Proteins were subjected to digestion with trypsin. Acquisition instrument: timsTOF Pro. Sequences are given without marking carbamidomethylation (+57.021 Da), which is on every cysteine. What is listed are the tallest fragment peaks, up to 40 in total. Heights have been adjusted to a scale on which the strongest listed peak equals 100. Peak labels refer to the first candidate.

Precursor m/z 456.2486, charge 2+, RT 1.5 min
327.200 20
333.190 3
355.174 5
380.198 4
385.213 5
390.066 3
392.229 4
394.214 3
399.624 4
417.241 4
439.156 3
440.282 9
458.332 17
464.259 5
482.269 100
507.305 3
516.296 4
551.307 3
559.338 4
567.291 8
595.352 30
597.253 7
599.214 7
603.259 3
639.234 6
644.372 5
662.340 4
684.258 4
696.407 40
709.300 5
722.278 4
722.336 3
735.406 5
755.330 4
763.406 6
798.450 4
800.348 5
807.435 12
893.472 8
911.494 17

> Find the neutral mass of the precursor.
910.483 Da, which is the difference m/z − 1.00728 multiplied by 2.

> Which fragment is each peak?
mz,ion
327.200,PTK internal
385.213,y3
464.259,y4-H2O
482.269,y4
595.352,y5
696.407,y6
911.494,precursor

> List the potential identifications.
NTTIPTKH
Estimated probability: 95%

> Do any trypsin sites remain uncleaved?
1 in total, after K7.